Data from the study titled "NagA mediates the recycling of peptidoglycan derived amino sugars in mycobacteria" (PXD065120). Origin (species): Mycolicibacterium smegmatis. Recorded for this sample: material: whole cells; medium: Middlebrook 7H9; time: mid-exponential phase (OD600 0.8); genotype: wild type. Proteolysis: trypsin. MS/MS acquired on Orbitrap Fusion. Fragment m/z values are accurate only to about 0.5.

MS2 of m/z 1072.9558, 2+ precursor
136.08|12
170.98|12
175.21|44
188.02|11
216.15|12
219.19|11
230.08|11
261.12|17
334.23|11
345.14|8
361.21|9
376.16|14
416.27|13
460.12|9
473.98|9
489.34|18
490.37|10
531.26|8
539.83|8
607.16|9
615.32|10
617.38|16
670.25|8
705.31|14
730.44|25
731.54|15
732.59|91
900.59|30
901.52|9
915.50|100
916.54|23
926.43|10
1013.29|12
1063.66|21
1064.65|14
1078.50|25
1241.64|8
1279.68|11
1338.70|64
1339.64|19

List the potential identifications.
FADNDDEPYYPINTEADR (confidence 0.99)

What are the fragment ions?
m/z 175.21: y1
m/z 361.21: y3
m/z 705.31: y6
m/z 915.50: y8
m/z 1078.50: y9
m/z 539.83: y9++
m/z 1241.64: y10
m/z 1338.70: y11
m/z 670.25: y11++
m/z 219.19: b2
m/z 334.23: b3
m/z 136.08: immonium Y
m/z 916.54: y8 isotope
m/z 1339.64: y11 isotope

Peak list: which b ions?
b2 and b3.